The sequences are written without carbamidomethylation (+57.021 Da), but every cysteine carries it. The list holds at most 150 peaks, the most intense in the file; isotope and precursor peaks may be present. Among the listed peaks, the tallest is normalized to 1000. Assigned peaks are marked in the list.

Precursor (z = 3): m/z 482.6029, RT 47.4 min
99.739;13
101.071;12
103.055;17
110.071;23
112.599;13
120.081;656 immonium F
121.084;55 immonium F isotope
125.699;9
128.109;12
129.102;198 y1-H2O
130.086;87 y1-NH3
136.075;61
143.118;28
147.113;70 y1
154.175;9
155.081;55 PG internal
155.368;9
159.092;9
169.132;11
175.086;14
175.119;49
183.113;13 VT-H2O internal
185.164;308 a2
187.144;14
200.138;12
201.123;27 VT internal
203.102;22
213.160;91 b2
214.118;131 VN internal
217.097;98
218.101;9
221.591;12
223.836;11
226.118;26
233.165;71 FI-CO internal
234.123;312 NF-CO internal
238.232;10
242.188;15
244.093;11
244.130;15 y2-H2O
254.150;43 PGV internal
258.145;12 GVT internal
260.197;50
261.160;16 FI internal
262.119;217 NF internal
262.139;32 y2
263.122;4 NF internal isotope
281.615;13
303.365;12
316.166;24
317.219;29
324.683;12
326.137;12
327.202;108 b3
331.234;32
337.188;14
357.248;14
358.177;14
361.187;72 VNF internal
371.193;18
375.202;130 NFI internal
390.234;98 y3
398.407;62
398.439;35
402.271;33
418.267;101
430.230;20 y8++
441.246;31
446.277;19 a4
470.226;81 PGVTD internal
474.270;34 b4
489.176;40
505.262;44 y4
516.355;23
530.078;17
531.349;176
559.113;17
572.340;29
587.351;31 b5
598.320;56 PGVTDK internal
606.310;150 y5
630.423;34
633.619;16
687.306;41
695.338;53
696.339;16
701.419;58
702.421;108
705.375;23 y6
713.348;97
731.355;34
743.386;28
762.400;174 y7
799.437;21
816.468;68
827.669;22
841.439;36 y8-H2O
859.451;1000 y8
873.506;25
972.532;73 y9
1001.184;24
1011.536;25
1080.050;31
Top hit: IVNFIPGVTDKDK (high, 99%)
Precursor error: -3.9 ppm
Backbone bonds with an ion: 11 of 12
From protein: Elongation factor 1-gamma, putative (G4LXB1)
Position in protein: 32-44
Observed mass: 1444.787 Da

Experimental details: Organism(s): Schistosoma mansoni. Reanalysis of shotgun proteomics data from dissected esophageal fragments of adult Schistosoma mansoni worms, aimed at characterising esophageal gland proteins (such as MEG proteins) as potential vaccine antigens. The original design compared esophageal fragments with the posterior male body as a reference proteome. Sample conditions: material: esophageal fragment of adult worm; time: adult, 45 days after mouse infection. Peptides were produced with trypsin as the protease. Instrument: Q Exactive HF.